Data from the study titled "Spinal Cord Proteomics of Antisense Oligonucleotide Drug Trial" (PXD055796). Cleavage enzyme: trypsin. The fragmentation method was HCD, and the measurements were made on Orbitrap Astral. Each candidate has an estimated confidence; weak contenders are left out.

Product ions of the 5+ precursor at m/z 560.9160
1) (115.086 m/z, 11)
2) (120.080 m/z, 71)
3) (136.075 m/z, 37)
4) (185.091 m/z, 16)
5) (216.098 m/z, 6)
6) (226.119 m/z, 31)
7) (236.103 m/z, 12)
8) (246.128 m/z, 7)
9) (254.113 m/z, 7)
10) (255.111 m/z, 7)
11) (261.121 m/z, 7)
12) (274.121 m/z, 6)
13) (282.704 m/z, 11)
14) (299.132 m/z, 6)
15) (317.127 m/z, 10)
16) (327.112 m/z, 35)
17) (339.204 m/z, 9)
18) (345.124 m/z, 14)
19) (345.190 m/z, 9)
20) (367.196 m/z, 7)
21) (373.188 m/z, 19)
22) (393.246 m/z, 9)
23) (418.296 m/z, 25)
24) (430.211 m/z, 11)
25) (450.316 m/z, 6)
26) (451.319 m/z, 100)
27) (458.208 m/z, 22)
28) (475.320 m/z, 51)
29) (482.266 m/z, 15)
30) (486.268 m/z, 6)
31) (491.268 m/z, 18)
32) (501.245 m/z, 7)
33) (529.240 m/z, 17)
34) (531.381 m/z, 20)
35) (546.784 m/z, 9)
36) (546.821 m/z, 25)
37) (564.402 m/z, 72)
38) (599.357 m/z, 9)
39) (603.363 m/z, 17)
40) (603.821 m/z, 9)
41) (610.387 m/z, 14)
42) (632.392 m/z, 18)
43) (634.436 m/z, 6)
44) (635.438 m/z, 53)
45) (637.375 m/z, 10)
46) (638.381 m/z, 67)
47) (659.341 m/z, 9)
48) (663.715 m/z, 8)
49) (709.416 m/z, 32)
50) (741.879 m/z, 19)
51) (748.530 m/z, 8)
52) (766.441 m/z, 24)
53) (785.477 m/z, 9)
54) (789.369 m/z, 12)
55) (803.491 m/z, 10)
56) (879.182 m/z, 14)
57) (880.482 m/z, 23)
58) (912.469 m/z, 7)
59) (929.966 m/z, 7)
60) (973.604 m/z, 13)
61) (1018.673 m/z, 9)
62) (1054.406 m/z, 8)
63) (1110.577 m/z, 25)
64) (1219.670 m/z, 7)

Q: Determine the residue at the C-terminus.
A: Lysine, written K.

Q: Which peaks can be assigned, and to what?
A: y1 451.319, y2 564.402, F immonium 120.080, b3 638.381, y3 635.438, b2 475.320, Y immonium 136.075, internal PSC[+57.0215]-H2O 327.112, b4 709.416, internal PQ 226.119, b1 418.296, b8 1110.577, y7^2+ 546.821, b5 766.441, b6 880.482, internal IPSC[+57.0215] 458.208, internal PQF 373.188, internal PSC[+57.0215]IA 529.240, y8^2+ 603.363, internal PS 185.091, internal PSC[+57.0215] 345.124, a3 610.387, y2^2+ 282.704, internal PQFII 599.357, y4 748.530, internal C[+57.0215]I-CO 246.128, internal NT 216.098, internal PQFI 486.268, internal C[+57.0215]I 274.121

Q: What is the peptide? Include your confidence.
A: [+304.2071]-LGYAGNTEPQFIIPSC[+57.0215]IAIK[+304.2071] (0.99)

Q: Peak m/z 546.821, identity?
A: m/z 546.821 is labelled y7^2+, which refers to the last 7 residues (PSCIAIK), charge 2+.